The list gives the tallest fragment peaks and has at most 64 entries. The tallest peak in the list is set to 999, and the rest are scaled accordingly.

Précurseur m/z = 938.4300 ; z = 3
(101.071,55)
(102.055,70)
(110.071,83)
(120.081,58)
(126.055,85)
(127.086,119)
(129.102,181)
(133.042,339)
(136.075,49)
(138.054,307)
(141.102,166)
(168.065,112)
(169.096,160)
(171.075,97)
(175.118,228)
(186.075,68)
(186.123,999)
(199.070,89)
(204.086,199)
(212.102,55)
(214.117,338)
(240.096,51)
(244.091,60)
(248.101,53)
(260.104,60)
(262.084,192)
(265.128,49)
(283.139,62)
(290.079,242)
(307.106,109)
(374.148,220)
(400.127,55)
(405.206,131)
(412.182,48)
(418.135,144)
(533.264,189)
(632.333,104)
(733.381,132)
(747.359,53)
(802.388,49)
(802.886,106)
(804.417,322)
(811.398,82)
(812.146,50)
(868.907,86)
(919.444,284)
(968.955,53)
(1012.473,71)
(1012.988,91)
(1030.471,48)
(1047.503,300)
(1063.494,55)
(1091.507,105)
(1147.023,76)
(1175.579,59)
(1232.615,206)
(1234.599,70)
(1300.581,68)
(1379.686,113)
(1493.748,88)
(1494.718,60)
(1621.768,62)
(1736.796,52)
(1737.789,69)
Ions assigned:
175.118 → y1+ +R
405.206 → y3+ +TE
533.264 → y4+ +Q
632.333 → y5+ +V
733.381 → y6+ +T
804.417 → y7+ +A
919.444 → y8+ +D
1047.503 → y9+ +Q
1175.579 → y10+ +K
1232.615 → y11+ +G
1379.686 → y12+ +F
747.359 → y13++ +N
1621.768 → y14+ +Q
811.398 → y14++
1736.796 → y15+ +D
868.907 → y15++
968.955 → y17++ +TV
1012.473 → y18++ +S
1091.507 → y20++ +GT
214.117 → b2+ +NV
374.148 → b3+ +C(cam)
1030.471 → y9-NH3+
802.388 → y14-H2O++
802.886 → y14-NH3++
1147.023 → y21-NH3++
186.123 → a2+
244.091 → int(DQ)
260.104 → int(VC(cam))
262.084 → int(C(cam)E-CO)
290.079 → int(C(cam)E)
400.127 → int(C(cam)EQ-H2O)
418.135 → int(C(cam)EQ)
101.071 → Q immonium
102.055 → E immonium
120.081 → F immonium
133.042 → C(cam) immonium
1737.789 → y15+ isotope
Proposed sequence: NVC(cam)EQGTSTVDQNFGKQDATVQTER selected as M+1
Reliability: possible, 55%
Could also be: NVC(cam)EQ(deam)GTSTVDQNFGKQDATVQTER (unlikely, 30%)
The 1 Da shift has two readings: isotope or deamidation.

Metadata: The sample originates from Homo sapiens. The sample: strain: ZR-75-1; material: cultured breast cancer cells; health: breast carcinoma cell line; method: label-free LC-MS/MS, Q Exactive. Proteins were proteolysed with trypsin. Fragmentation type: HCD.